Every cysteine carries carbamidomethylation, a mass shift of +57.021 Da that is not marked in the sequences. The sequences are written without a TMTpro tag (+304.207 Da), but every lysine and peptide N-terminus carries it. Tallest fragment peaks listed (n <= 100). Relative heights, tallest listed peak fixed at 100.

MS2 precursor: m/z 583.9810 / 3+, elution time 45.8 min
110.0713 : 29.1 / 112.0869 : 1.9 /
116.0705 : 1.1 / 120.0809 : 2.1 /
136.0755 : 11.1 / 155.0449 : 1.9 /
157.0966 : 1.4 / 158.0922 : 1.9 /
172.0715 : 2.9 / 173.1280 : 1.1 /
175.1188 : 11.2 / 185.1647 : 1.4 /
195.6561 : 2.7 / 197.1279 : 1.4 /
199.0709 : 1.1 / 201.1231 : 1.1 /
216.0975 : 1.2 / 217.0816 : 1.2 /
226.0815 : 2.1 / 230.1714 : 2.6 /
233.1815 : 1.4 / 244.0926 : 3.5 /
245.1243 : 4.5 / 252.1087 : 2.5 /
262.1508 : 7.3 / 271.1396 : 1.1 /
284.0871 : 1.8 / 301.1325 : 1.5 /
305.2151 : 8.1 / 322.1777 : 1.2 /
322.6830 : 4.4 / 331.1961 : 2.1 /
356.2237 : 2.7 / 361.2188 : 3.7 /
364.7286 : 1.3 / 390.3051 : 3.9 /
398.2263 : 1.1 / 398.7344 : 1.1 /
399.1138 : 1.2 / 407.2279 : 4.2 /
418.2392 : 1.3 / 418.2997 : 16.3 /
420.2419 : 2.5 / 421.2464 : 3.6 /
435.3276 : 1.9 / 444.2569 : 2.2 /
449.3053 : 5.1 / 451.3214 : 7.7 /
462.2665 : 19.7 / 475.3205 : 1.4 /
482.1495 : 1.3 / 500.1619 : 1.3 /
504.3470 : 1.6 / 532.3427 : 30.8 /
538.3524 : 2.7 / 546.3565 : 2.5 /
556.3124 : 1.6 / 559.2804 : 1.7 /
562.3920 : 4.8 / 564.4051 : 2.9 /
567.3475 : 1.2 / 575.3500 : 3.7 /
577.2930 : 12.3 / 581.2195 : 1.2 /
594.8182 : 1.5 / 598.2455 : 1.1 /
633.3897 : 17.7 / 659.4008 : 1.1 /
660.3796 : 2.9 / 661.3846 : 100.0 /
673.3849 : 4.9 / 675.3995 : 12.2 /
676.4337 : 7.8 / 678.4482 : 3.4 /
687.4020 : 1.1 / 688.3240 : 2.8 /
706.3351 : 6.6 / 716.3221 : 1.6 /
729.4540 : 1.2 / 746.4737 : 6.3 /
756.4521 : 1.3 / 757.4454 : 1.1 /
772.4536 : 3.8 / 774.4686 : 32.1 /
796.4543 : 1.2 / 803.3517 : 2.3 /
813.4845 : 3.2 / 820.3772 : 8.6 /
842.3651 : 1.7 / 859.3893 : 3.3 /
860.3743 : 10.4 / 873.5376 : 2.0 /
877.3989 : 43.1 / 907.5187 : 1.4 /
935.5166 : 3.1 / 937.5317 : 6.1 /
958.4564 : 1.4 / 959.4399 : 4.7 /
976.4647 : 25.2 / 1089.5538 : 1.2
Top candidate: LNEIVGNEDTVSR
Est. probability: 99%
Modified residues: only the fixed ones
Calculated mass: 1748.9229 Da
Intensity explained: 69%
Bond coverage: 12 of 12
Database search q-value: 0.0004
Source protein: Replication factor C subunit 2 (RFC2, P35250)
Protein's organism: Homo sapiens
Peaks accounted for: y1 175.1188, y2 262.1508, y3 361.2188, y4 462.2665, y5 577.2930, y6 706.3351, y7 820.3772, y8 877.3989, y9 976.4647, y10 1089.5538, b1 418.2997, b2 532.3427, b3 661.3846, b4 774.4686, b5 873.5376, y1-NH3 158.0922, y2-NH3 245.1243, y4-H2O 444.2569, y5-H2O 559.2804, y6-H2O 688.3240, y7-NH3 803.3517, y8-H2O 859.3893, y8-NH3 860.3743, y9-H2O 958.4564, y9-NH3 959.4399, b4-H2O 756.4521, b4-NH3 757.4454, a1 390.3051, a2 504.3470, a3 633.3897, a4 746.4737, int. VG 157.0966, int. GN 172.0715, int. TV-CO 173.1280, int. DT-H2O 199.0709, int. TV 201.1231, int. NE-CO 216.0975, int. DT 217.0816, int. NE-H2O 226.0815, int. NE 244.0926, int. VGN 271.1396, Imm-R-NH3 112.0869, cleaved tag 305.2151
Probably co-isolated: IGAEVYHNLK [z=3] - y1 451.3214, b2 475.3205, b3 546.3565, y2 564.4051, b4 675.3995, y3 678.4482, b6 937.5317

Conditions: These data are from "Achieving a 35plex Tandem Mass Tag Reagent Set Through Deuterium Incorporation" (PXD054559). Sample from Homo sapiens. Sample details: material: cells. Enzyme used for proteolysis: trypsin. Which fragmentation method? HCD.